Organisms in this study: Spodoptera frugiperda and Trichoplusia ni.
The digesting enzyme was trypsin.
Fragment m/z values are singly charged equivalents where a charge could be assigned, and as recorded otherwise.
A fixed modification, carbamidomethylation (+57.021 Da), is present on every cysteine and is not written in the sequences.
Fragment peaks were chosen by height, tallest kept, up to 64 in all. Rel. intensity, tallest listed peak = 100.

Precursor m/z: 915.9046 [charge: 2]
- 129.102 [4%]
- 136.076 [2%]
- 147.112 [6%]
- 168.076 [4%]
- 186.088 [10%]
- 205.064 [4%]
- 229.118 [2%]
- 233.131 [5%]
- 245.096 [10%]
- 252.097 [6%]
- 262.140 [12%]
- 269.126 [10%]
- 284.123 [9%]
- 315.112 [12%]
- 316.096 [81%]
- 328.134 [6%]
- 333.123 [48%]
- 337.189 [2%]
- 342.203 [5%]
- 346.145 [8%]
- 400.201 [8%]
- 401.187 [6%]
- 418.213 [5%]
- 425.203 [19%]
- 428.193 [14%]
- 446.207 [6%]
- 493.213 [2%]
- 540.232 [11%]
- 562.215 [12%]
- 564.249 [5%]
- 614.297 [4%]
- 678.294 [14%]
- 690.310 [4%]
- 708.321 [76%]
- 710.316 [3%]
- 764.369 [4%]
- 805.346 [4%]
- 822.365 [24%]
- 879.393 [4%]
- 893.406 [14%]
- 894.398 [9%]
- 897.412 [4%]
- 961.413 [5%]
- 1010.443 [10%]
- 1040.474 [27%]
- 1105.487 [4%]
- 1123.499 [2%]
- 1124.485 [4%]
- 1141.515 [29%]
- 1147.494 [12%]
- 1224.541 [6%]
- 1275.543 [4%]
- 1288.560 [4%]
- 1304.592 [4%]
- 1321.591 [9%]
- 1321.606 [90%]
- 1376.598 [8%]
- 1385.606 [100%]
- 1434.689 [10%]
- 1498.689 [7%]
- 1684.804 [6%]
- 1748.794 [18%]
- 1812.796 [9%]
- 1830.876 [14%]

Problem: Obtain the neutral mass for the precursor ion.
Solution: 1829.795 Da, found by subtracting 1.00728 from the m/z and multiplying the difference by 2.

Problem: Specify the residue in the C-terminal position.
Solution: Lysine (K).

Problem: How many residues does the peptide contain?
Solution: The peptide is 16 residues long.

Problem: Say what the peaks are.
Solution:
129.102 → y(1)-18
136.076 → imm(Y)
147.112 → y(1)
168.076 → b(2)-18
186.088 → b(2)
205.064 → int. GM(+15.99)
245.096 → int. PM(+15.99)
262.140 → y(2)
269.126 → b(3)-64
284.123 → int. PAD
315.112 → b(3)-18
316.096 → b(3)-17
328.134 → int. PM(+15.99)T-18
333.123 → b(3)
346.145 → int. PM(+15.99)T
418.213 → a(4)
425.203 → y(3)
428.193 → b(4)-18
446.207 → b(4)
493.213 → int. PM(+15.99)TF
540.232 → y(4)
562.215 → int. PADYD
564.249 → int. PM(+15.99)TFA
678.294 → int. PM(+15.99)TFAN
690.310 → y(6)-18
708.321 → y(6)
805.346 → y(7)-17
822.365 → y(7)
893.406 → y(8)
1040.474 → y(9)
1105.487 → b(10)-18
1123.499 → b(10)
1124.485 → y(10)-17
1141.515 → y(10)
1288.560 → y(11)
1321.606 → y(12)-64
1385.606 → y(12)
1434.689 → y(13)-64
1498.689 → y(13)

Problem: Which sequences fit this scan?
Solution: QGM(+15.99)LPM(+15.99)TFANPADYDK
Reliability: 99%
Next best: none

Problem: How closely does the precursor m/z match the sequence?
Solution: With a calculated m/z of 915.9055, the error comes to -1.0 ppm.

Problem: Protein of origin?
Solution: Aconitate hydratase, mitochondrial (LOC113494725, A0A7E5VL02, Trichoplusia ni), residues 708 to 723.